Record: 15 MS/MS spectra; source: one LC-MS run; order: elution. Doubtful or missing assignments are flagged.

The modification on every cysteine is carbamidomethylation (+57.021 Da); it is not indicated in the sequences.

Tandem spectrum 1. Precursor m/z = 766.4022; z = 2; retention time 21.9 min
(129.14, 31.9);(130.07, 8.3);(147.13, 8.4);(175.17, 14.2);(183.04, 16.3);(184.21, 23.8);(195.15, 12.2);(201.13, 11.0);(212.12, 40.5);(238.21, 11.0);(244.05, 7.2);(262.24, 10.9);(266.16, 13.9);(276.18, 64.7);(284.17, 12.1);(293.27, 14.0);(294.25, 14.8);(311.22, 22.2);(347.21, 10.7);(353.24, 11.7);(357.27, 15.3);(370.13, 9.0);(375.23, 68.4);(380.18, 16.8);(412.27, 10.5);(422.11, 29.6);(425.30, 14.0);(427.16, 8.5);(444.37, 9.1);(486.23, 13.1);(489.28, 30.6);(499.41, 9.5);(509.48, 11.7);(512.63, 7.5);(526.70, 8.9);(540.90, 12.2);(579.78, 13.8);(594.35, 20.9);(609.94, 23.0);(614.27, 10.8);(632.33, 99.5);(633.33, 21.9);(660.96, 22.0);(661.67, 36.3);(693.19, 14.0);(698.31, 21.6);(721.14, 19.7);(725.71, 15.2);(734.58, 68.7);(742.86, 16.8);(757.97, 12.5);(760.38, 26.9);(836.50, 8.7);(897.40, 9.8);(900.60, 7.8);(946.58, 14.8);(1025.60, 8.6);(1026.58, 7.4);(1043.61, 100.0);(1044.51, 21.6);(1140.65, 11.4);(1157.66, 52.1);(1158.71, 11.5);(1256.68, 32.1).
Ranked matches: {"M[+15.9949]KVNPSVKPICDK": 0.99}
Interpreted peaks: {"129.14": "y1-H2O", "147.13": "y1", "244.05": "y2-H2O", "262.24": "y2", "276.18": "b2", "347.21": "a3", "357.27": "b3-H2O", "375.23": "b3", "422.11": "y3", "489.28": "b4", "499.41": "b9^2", "632.33": "y5", "633.33": "y5 M+1", "760.38": "y6", "900.60": "b8", "946.58": "y8", "1025.60": "y9-H2O", "1043.61": "y9", "1044.51": "y9 M+1", "1157.66": "y10", "1158.71": "y10 M+1", "1256.68": "y11"}

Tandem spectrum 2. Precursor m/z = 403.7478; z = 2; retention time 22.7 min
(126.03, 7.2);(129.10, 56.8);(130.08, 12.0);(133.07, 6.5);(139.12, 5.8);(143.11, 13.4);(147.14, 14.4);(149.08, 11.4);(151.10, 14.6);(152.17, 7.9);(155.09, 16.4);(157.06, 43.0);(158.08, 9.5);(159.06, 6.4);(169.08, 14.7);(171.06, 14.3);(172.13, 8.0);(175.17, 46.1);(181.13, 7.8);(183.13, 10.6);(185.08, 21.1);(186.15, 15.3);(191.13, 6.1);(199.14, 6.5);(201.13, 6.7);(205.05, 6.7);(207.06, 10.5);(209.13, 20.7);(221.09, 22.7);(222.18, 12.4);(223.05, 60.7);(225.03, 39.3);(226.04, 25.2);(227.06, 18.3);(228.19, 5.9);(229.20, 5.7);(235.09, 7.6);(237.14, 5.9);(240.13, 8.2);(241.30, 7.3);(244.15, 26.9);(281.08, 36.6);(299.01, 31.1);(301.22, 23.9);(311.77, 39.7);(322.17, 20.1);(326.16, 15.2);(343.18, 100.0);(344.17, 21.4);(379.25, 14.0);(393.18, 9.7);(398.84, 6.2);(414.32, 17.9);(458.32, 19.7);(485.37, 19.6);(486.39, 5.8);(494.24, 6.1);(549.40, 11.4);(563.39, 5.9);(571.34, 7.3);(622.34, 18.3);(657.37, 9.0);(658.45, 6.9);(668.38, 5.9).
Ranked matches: {"ALHALGPK": 0.99}
Interpreted peaks: {"129.10": "y1-H2O", "147.14": "y1", "157.06": "a2", "185.08": "b2", "244.15": "y2", "301.22": "y3", "311.77": "y6^2", "322.17": "b3", "393.18": "b4", "414.32": "y4", "485.37": "y5", "486.39": "y5 M+1", "563.39": "b6", "622.34": "y6"}

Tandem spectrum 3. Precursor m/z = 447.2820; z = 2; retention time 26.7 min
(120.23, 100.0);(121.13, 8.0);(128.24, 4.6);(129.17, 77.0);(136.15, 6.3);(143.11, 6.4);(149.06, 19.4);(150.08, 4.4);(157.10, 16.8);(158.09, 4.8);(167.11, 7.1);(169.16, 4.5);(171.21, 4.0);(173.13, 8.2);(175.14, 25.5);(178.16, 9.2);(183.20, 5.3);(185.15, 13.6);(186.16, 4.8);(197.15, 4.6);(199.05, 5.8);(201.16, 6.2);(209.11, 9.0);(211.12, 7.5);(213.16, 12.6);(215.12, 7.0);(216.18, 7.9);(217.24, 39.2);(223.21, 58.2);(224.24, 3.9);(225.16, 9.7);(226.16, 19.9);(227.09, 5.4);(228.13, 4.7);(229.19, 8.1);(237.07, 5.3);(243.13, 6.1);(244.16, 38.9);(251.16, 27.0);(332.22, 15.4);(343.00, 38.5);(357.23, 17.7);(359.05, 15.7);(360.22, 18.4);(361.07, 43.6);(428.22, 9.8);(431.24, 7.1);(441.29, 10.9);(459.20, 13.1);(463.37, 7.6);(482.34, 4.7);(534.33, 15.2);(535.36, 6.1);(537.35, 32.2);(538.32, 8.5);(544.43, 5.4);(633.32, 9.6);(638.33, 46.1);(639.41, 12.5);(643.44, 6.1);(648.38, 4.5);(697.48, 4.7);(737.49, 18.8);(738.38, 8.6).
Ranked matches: {"HIVLAVNK": 0.98}
Interpreted peaks: {"129.17": "y1-H2O", "216.18": "y4^2", "223.21": "a2", "243.13": "y2-H2O", "251.16": "b2", "332.22": "b3-H2O", "360.22": "y3", "431.24": "y4", "463.37": "b4", "534.33": "b5", "535.36": "b5 M+1", "544.43": "y5", "633.32": "b6", "643.44": "y6"}

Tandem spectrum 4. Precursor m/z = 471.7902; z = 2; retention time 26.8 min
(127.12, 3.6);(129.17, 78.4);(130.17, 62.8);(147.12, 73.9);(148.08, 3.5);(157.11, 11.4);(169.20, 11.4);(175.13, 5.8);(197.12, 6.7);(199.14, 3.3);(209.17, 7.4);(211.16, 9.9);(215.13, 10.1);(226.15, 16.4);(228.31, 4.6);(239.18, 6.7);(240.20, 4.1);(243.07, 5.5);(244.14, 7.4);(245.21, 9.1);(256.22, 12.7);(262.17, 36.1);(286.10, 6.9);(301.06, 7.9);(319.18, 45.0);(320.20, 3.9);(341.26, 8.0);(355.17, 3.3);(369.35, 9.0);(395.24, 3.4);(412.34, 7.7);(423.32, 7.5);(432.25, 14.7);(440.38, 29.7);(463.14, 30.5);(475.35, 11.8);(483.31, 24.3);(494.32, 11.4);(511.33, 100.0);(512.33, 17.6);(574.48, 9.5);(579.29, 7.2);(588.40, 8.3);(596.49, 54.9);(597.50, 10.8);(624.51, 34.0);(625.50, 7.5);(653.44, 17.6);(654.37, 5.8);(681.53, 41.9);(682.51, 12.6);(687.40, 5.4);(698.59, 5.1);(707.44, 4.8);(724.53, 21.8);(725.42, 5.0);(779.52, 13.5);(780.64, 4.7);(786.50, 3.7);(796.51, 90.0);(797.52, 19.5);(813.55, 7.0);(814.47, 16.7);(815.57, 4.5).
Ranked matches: {"RVLAALGDK": 0.99}
Interpreted peaks: {"129.17": "a1", "147.12": "y1", "228.31": "a2", "239.18": "b2-NH3", "244.14": "y2-H2O", "245.21": "y2-NH3", "256.22": "b2", "262.17": "y2", "319.18": "y3", "341.26": "a3", "369.35": "b3", "412.34": "a4", "423.32": "b4-NH3", "432.25": "y4", "440.38": "b4", "463.14": "precursor-H2O^2", "494.32": "b5-NH3", "511.33": "b5", "512.33": "b5 M+1", "574.48": "y6", "624.51": "b6", "625.50": "b6 M+1", "653.44": "a7", "681.53": "b7", "682.51": "b7 M+1", "687.40": "y7", "779.52": "b8-NH3", "780.64": "b8-NH3 M+1", "786.50": "y8", "796.51": "b8", "797.52": "b8 M+1"}

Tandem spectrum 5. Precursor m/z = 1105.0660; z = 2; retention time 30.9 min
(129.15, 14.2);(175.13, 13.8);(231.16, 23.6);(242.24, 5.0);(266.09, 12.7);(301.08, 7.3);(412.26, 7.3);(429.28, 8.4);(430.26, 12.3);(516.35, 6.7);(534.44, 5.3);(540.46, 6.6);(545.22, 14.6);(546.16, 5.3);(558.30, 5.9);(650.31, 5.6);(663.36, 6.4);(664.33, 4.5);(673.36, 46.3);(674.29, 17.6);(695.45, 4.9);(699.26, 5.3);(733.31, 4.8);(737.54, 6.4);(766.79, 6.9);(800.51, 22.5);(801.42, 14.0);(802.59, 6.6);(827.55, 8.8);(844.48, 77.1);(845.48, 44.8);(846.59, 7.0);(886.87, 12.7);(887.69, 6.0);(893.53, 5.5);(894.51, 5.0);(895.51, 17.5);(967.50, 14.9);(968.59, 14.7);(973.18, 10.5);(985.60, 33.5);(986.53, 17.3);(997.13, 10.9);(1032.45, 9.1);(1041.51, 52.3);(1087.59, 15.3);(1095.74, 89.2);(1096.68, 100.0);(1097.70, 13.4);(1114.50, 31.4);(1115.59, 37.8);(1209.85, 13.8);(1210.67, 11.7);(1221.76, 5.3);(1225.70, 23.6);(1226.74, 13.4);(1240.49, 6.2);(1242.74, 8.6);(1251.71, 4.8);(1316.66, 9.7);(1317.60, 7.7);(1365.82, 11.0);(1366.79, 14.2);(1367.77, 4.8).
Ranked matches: {"KHYEDPSAADPRPSAVEVIK": 0.99}
Interpreted peaks: {"129.15": "y1-H2O", "242.24": "y2-H2O", "266.09": "b2", "412.26": "b3-NH3", "429.28": "b3", "540.46": "b4-H2O", "558.30": "b4", "673.36": "b5", "674.29": "b5 M+1", "1041.51": "y19^2", "1095.74": "y10", "1114.50": "b10"}

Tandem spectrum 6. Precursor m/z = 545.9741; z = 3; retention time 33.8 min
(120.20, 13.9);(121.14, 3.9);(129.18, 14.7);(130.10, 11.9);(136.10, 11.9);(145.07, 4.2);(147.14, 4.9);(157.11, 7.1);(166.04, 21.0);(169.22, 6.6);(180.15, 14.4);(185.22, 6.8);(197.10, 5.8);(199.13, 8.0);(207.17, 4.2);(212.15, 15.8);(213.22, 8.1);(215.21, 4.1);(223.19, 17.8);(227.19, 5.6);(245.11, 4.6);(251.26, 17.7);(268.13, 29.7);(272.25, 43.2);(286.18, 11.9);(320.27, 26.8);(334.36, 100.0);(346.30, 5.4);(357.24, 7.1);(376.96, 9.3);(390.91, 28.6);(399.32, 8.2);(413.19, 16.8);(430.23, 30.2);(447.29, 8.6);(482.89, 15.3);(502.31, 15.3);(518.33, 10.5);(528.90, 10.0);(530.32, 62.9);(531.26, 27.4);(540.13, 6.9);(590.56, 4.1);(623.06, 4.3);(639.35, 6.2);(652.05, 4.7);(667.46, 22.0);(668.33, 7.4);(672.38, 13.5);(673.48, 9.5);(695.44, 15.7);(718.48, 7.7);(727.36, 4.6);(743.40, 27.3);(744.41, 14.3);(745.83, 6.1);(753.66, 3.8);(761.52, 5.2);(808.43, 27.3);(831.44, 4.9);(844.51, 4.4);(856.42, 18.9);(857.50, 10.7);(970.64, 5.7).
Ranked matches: {"RYPLHLLANQPASR": 0.99}
Interpreted peaks: {"129.18": "a1", "136.10": "immonium Y", "157.11": "y1-H2O", "245.11": "y2-NH3", "320.27": "b2", "334.36": "b5^2", "390.91": "b6^2", "399.32": "b3-H2O", "413.19": "y4-NH3", "430.23": "y4", "447.29": "b7^2", "482.89": "b8^2", "502.31": "a4", "530.32": "b4", "531.26": "b4 M+1", "639.35": "a5", "667.46": "b5", "668.33": "b5 M+1", "672.38": "y6", "743.40": "y7", "744.41": "y7 M+1", "856.42": "y8", "857.50": "y8 M+1"}

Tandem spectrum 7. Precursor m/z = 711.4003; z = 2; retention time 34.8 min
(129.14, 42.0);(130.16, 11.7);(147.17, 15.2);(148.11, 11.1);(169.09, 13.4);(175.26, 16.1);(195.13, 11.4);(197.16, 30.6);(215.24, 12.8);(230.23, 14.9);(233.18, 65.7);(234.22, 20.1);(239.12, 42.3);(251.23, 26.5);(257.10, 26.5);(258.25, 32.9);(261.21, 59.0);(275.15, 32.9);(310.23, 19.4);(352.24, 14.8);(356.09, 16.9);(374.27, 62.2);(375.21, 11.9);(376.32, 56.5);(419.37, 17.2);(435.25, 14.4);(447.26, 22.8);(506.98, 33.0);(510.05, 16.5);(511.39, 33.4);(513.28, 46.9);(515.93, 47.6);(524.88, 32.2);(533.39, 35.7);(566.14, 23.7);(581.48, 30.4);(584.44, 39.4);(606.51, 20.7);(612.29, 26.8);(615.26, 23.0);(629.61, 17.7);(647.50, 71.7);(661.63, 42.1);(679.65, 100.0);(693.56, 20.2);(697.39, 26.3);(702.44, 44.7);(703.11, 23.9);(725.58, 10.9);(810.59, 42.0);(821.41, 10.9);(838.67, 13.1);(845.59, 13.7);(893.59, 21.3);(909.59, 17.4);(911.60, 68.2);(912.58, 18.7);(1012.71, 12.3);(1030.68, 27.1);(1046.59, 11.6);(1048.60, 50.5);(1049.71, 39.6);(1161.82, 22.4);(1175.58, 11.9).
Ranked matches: {"M[+15.9949]LLHTILAHTQK": 0.99}
Interpreted peaks: {"129.14": "y1-H2O", "147.17": "y1", "233.18": "a2", "261.21": "b2", "275.15": "y2", "374.27": "b3", "375.21": "b3 M+1", "376.32": "y3", "511.39": "b4", "513.28": "y4", "524.88": "y9^2", "581.48": "y10^2", "584.44": "y5", "612.29": "b5", "697.39": "y6", "702.44": "precursor-H2O^2", "725.58": "b6", "810.59": "y7", "838.67": "b7", "893.59": "y8-H2O", "909.59": "b8", "911.60": "y8", "912.58": "y8 M+1", "1030.68": "y9-H2O", "1046.59": "b9", "1048.60": "y9", "1049.71": "y9 M+1", "1161.82": "y10"}

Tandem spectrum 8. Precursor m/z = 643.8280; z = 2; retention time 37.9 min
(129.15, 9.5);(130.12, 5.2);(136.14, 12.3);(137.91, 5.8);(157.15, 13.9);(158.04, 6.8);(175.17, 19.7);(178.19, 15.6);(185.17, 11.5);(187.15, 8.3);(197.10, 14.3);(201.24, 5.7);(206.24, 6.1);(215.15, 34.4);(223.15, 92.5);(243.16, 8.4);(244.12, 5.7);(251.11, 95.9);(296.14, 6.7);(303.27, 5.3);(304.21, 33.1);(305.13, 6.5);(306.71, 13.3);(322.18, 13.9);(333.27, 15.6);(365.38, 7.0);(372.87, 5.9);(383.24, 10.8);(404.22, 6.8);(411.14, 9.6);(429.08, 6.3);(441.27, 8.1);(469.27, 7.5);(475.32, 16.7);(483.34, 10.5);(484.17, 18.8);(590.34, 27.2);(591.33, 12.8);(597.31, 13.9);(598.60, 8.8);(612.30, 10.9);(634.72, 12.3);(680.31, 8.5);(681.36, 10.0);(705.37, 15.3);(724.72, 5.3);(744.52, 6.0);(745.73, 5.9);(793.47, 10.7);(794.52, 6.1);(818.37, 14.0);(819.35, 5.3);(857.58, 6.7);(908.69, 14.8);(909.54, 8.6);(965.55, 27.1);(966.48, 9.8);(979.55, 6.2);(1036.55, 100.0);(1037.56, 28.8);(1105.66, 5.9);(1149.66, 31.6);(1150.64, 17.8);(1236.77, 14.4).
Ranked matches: {"HLAFIDQETGR": 0.99}
Interpreted peaks: {"157.15": "y1-H2O", "175.17": "y1", "215.15": "y2-NH3", "223.15": "a2", "251.11": "b2", "304.21": "b3-H2O", "322.18": "b3", "333.27": "y3", "441.27": "a4", "469.27": "b4", "483.34": "y8^2", "590.34": "y5", "591.33": "y5 M+1", "634.72": "precursor-H2O^2", "705.37": "y6", "818.37": "y7", "819.35": "y7 M+1", "965.55": "y8", "966.48": "y8 M+1", "1036.55": "y9", "1149.66": "y10", "1150.64": "y10 M+1"}

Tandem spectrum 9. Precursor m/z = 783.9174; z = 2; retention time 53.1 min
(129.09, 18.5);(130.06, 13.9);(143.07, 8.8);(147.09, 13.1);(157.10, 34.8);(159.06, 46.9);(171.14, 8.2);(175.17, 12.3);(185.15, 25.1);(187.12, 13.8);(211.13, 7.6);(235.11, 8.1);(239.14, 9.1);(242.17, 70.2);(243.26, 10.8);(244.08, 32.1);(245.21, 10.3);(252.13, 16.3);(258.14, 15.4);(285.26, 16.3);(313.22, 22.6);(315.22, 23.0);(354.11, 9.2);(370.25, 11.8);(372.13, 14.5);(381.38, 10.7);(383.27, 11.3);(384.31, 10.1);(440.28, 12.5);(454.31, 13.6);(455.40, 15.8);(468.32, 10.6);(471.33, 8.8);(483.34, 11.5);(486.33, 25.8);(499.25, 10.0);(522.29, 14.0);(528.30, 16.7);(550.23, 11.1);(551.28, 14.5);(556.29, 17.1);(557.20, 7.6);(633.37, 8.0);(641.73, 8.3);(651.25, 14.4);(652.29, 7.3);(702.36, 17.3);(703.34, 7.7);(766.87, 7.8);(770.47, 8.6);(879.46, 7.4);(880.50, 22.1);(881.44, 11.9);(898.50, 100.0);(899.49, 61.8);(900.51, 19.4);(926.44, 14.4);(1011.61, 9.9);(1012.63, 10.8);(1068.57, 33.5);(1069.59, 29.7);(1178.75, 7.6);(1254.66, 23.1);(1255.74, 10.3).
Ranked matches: {"ALGAWGLPVSEHTTK": 0.99}
Interpreted peaks: {"129.09": "y1-H2O", "147.09": "y1", "157.10": "a2", "159.06": "immonium W", "185.15": "b2", "242.17": "b3", "285.26": "a4", "313.22": "b4", "468.32": "y4-H2O", "471.33": "a5", "486.33": "y4", "499.25": "b5", "528.30": "a6", "556.29": "b6", "557.20": "b6 M+1", "702.36": "y6", "703.34": "y6 M+1", "880.50": "y8-H2O", "898.50": "y8", "899.49": "y8 M+1", "1011.61": "y9", "1068.57": "y10", "1254.66": "y11", "1255.74": "y11 M+1"}

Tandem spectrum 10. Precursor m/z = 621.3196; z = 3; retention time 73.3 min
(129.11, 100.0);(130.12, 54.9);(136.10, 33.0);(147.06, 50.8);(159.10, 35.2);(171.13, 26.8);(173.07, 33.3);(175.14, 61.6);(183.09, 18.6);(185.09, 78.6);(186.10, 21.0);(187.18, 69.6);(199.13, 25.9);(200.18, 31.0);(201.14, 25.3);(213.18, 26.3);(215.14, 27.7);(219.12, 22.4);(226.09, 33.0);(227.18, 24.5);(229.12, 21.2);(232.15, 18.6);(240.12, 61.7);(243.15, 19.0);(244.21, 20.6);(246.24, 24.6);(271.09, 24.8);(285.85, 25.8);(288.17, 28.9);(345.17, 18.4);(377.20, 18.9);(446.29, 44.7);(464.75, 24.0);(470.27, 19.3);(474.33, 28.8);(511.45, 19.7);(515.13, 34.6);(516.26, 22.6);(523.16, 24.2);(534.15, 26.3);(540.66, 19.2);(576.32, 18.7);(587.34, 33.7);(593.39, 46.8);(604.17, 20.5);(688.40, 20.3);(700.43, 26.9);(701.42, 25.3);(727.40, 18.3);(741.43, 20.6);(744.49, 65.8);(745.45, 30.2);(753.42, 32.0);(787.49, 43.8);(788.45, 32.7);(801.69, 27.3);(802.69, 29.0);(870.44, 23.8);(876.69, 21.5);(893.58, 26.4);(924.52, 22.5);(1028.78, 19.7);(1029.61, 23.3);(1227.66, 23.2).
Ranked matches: {"LTEFHELVDGQFGTIR": 0.90}
Interpreted peaks: {"175.14": "y1", "187.18": "a2", "215.14": "b2", "288.17": "y2", "446.29": "y4", "576.32": "y5-NH3", "593.39": "y5", "870.44": "b7", "893.58": "y8"}

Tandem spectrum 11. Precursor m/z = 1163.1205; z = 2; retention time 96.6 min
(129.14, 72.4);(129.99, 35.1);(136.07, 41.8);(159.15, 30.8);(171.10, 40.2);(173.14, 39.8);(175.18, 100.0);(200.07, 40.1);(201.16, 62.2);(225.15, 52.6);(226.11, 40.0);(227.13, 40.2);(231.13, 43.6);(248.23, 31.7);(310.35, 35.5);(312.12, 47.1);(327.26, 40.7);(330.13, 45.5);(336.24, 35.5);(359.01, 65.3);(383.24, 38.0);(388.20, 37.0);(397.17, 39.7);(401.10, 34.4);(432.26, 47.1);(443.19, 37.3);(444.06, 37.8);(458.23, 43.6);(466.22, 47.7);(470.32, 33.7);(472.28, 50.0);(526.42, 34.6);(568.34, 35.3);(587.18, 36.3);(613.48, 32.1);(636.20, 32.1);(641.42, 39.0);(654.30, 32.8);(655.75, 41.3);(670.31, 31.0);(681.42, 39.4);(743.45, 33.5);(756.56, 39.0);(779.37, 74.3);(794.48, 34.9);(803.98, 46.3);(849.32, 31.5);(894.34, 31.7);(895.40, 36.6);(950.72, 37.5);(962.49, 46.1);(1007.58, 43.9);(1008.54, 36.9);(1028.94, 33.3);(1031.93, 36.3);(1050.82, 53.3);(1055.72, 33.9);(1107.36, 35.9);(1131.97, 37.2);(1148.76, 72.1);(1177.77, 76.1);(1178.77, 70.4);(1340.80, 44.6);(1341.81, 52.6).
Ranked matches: {"ILTAEEAKEYGIIDTVLQYR": 0.90}
Interpreted peaks: {"136.07": "immonium Y", "175.18": "y1", "227.13": "b2", "310.35": "b3-H2O", "466.22": "y3", "779.37": "y6", "894.34": "y7", "1007.58": "y8", "1148.76": "b10", "1177.77": "y10", "1178.77": "y10 M+1", "1340.80": "y11"}

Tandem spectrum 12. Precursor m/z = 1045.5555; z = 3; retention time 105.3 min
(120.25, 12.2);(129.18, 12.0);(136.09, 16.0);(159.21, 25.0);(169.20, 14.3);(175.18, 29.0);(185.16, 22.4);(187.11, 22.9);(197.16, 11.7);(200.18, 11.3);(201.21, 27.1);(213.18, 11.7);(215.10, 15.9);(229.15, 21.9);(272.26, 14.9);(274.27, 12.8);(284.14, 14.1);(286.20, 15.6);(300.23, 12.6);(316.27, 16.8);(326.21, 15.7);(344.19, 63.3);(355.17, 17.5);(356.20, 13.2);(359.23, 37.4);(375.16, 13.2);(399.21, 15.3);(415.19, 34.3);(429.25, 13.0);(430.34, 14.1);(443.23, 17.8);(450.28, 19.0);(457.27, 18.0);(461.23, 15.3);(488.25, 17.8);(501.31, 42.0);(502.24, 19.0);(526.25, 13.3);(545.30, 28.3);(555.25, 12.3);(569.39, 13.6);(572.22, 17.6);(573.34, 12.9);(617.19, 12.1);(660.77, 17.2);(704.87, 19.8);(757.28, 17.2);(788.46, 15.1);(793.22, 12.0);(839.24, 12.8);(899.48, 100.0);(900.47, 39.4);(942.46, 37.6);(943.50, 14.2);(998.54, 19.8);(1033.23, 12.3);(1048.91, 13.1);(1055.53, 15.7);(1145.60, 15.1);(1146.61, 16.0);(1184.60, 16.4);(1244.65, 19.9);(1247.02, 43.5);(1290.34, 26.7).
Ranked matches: {"VEDVLSPVAAGPNLDKWVVFVPAADADALR": 0.99}
Interpreted peaks: {"159.21": "immonium W", "175.18": "y1", "201.21": "a2", "229.15": "b2", "326.21": "b3-H2O", "344.19": "b3", "359.23": "y3", "415.19": "a4", "443.23": "b4", "450.28": "y9^2", "457.27": "y4-NH3", "545.30": "y5", "899.48": "y9", "900.47": "y9 M+1", "998.54": "y10", "1145.60": "y11", "1244.65": "y12", "1247.02": "y24^2", "1290.34": "y25^2"}

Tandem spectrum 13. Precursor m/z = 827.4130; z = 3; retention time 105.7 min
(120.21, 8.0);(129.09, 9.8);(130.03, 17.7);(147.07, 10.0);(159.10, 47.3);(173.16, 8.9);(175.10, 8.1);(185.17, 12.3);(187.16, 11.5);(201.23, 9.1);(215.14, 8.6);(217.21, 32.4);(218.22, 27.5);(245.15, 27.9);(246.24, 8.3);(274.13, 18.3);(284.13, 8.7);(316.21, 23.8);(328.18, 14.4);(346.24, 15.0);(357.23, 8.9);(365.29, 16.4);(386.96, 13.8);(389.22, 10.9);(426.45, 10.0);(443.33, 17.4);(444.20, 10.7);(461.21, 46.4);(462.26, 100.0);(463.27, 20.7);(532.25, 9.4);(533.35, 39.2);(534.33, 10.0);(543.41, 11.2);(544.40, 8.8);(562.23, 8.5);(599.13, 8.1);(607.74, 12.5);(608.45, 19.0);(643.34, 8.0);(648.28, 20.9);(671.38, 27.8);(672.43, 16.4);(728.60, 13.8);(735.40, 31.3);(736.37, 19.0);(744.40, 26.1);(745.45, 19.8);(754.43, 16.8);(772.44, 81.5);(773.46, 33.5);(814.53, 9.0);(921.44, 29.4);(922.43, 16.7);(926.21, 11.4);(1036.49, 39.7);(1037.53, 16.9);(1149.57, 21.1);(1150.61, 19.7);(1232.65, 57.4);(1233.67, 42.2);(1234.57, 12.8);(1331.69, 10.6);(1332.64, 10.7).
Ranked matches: {"RLSWQTPFTDVLDWSDAPFAK": 0.99}
Interpreted peaks: {"120.21": "immonium F", "129.09": "a1 or y1-H2O", "147.07": "y1", "159.10": "immonium W", "218.22": "y2", "357.23": "b3", "365.29": "y3", "386.96": "b6^2", "461.21": "y8^2", "462.26": "y4", "463.27": "y4 M+1", "533.35": "y5", "534.33": "y5 M+1", "543.41": "b4", "648.28": "y6", "671.38": "b5", "735.40": "y7", "736.37": "y7 M+1", "744.40": "a6", "754.43": "b6-H2O", "772.44": "b6", "773.46": "b6 M+1", "921.44": "y8", "922.43": "y8 M+1", "1036.49": "y9", "1037.53": "y9 M+1", "1149.57": "y10", "1232.65": "b10", "1233.67": "b10 M+1", "1331.69": "b11", "1332.64": "b11 M+1"}

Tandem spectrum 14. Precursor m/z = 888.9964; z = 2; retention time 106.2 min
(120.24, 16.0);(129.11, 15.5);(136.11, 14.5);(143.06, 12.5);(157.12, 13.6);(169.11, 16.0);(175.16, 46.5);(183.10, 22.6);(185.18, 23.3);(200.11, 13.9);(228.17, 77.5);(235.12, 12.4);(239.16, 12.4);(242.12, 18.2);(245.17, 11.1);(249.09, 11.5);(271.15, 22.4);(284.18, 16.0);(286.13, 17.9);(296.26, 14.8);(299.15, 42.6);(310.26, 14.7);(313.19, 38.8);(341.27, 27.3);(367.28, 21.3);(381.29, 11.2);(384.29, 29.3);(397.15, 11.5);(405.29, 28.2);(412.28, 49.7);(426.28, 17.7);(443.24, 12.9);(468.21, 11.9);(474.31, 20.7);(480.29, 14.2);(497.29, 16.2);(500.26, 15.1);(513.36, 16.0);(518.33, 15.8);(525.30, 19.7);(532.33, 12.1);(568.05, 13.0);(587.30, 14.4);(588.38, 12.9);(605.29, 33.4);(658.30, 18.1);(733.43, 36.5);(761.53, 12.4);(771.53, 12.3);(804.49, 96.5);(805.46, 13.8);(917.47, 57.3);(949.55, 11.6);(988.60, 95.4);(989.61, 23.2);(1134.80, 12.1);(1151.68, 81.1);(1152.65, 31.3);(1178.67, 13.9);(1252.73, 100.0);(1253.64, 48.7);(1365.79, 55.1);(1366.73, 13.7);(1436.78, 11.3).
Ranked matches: {"GAVIALTYALAQSLTER": 0.99}
Interpreted peaks: {"129.11": "b2", "136.11": "immonium Y", "157.12": "y1-H2O", "175.16": "y1", "200.11": "a3", "228.17": "b3", "286.13": "y2-H2O", "341.27": "b4", "384.29": "a5", "405.29": "y3", "412.28": "b5", "500.26": "y4-H2O", "518.33": "y4", "525.30": "b6", "587.30": "y5-H2O", "605.29": "y5", "733.43": "y6", "761.53": "a8", "771.53": "b8-H2O", "804.49": "y7", "805.46": "y7 M+1", "917.47": "y8", "988.60": "y9", "989.61": "y9 M+1", "1151.68": "y10", "1152.65": "y10 M+1", "1252.73": "y11", "1253.64": "y11 M+1", "1365.79": "y12", "1366.73": "y12 M+1", "1436.78": "y13"}

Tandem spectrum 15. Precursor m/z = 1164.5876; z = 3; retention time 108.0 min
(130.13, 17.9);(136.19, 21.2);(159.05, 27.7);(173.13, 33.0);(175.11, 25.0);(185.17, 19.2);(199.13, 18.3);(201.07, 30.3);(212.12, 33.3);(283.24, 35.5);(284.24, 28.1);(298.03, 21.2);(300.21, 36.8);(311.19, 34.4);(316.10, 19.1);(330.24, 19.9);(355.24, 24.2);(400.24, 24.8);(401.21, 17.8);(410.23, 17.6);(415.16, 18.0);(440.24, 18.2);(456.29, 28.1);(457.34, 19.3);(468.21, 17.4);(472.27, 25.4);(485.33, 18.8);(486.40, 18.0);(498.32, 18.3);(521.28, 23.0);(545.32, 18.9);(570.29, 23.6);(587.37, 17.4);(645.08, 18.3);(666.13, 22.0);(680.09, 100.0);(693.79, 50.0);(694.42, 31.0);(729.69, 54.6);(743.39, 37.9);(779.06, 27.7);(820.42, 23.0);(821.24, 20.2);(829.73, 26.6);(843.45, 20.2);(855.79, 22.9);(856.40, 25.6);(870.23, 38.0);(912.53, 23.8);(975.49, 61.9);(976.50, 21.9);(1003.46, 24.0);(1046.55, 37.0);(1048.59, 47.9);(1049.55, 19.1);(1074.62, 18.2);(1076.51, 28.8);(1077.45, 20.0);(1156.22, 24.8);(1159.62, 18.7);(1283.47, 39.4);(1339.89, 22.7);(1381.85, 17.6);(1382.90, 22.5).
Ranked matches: {"TVEAWEVLPDFASVNWHEPGSPELAELLLSR": 0.50, "PATAAGRGGPRPGPRPGGGPRPAGQGGRPGGGGGGGNYR": 0.05, "another sequence or form": 0.45}
Interpreted peaks (first sequence): {"159.05": "immonium W", "173.13": "a2", "175.11": "y1", "201.07": "b2", "330.24": "b3", "587.37": "b5", "680.09": "b12^2", "855.79": "y23^3", "1381.85": "y13 or b25^2"}

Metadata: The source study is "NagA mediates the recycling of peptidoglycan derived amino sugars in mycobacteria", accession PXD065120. Derived from Mycolicibacterium smegmatis. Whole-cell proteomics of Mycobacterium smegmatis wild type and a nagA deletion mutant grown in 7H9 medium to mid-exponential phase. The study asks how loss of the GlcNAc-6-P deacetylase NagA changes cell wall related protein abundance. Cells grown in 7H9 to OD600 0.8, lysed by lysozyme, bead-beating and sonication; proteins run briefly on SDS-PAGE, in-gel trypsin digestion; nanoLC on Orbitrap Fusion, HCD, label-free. The peptides come from proteins digested with trypsin. The spectra were recorded on Orbitrap Fusion. The fragment scans are low resolution (about ±0.5 m/z).